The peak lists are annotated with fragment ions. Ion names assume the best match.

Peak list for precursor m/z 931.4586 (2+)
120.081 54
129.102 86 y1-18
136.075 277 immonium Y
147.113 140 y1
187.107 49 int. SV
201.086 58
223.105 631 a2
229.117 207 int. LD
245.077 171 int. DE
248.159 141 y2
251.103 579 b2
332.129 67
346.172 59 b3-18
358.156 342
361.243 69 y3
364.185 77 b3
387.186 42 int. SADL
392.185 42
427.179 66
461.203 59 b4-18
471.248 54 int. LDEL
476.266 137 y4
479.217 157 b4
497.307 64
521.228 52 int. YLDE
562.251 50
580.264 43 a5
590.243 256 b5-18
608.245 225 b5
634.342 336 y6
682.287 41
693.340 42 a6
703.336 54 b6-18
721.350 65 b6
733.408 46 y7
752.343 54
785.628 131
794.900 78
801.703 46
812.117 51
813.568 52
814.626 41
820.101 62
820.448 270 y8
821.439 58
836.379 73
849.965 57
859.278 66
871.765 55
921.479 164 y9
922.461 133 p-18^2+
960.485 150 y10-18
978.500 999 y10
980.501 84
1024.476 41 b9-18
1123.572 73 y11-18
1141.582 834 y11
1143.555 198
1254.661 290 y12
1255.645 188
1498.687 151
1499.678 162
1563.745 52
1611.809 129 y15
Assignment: SYLDELYGTSVSADLTK (0.99)
Modified residues: none | Elemental formula: C82H128N18O31 | Calculated monoisotopic mass: 1860.8993 Da | Error: +1.8 ppm | From protein: Probable inactive metalloprotease YmfF (ymfF, O31764) | Residues: 67-83 | Protein's organism: Bacillus subtilis | Precursor neutral mass: 1860.903 Da | Residues the ladder does not order: S1-Y2, S12-A13

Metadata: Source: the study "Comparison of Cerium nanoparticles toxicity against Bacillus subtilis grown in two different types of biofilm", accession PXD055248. Source organism: Bacillus subtilis. Experimental condition: strain: NCIB3610. Protease: trypsin. Acquired on Q Exactive.